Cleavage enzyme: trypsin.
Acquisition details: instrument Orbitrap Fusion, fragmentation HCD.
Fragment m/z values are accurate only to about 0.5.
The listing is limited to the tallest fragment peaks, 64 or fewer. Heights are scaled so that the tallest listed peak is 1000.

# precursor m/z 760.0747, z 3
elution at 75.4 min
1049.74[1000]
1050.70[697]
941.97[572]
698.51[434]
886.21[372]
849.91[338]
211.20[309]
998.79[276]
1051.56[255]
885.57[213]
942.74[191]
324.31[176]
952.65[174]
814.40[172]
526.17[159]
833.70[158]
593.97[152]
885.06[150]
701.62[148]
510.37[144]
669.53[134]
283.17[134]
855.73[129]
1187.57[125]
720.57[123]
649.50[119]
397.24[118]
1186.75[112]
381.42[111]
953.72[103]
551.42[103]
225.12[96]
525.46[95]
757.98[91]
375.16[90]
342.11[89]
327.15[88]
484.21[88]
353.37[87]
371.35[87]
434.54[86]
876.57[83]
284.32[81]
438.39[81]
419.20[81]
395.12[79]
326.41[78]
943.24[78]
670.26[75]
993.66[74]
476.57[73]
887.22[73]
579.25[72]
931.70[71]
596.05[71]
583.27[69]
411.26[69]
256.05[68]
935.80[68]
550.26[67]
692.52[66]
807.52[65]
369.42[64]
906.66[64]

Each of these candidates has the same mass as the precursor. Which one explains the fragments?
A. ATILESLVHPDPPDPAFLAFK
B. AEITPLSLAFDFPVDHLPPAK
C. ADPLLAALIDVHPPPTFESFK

C: ADPLLAALIDVHPPPTFESFK. Looking at matched b and y ions, we get 2 for A, 3 for B and 18 for C.

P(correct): 99%
Fragment matches: 381.42 [y3 +SFK]; 855.73 [y7]; 952.65 [y8 +P]; 1049.74 [y9 +P]; 525.46 [y9(2+)]; 1186.75 [y10 +H]; 593.97 [y10(2+)]; 814.40 [y14(2+)]; 849.91 [y15(2+) +A]; 941.97 [y17(2+) +LA]; 698.51 [y19(3+) +PL]; 397.24 [b4]; 993.66 [b10]; 369.42 [a4]; 510.37 [y4 or b5]; 885.06 [y16(2+) or b17(2+)]; 953.72 [y8 iso1]; 1050.70 [y9 iso1]